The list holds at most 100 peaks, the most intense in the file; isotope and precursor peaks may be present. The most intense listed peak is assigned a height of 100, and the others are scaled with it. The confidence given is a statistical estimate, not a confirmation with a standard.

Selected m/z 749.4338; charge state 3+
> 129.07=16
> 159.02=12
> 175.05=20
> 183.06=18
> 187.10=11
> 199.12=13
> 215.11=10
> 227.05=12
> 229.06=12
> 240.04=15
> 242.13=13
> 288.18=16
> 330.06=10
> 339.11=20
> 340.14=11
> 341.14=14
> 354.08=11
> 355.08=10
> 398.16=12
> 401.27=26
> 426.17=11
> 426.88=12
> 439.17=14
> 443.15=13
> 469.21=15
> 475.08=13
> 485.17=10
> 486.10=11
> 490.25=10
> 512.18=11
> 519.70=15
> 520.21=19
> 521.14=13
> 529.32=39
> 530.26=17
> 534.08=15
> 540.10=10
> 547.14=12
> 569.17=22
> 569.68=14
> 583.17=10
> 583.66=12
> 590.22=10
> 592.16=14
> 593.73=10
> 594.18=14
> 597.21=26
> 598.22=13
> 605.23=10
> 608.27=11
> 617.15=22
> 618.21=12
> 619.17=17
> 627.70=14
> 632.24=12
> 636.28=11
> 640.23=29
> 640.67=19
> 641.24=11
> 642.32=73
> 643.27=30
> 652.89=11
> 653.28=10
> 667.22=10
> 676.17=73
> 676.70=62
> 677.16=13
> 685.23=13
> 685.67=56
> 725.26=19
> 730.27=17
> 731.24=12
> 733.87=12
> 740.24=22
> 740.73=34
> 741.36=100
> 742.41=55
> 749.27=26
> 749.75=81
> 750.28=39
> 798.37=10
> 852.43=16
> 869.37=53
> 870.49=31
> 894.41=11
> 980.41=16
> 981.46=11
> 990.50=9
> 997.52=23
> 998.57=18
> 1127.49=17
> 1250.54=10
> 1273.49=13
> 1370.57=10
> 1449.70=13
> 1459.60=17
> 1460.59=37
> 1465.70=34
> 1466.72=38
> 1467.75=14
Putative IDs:
1. LTNNPIKPELEQQVLQIIR: confident, 99%
Chemical formula: C100H172N28O30
Explained intensity: 34%
Neutral mass: 2245.280 Da
Peak labels: 175.05 y1, 288.18 y2, 401.27 y3, 529.32 y4, 642.32 y5, 741.36 y6, 869.37 y7, 997.52 y8, 1465.70 y12, 733.87 y12++, 215.11 b2, 443.15 b4, 540.10 b5, 653.28 b6, 852.43 y7-NH3, 636.28 b6-NH3, 187.10 a2, 512.18 y4-NH3 or a5, 980.41 b17++ or y8-NH3, 530.26 y4 iso1, 643.27 y5 iso1, 742.41 y6 iso1, 870.49 y7 iso1, 998.57 y8 iso1, 1466.72 y12 iso1

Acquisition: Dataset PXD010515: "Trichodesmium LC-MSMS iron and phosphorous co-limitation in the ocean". This one is from Trichodesmium erythraeum IMS101. Experimental condition: strain: IMS101. Proteolysis: trypsin. Mass spectrometer used: Orbitrap Fusion. Expect fragment mass errors of up to 0.5 m/z.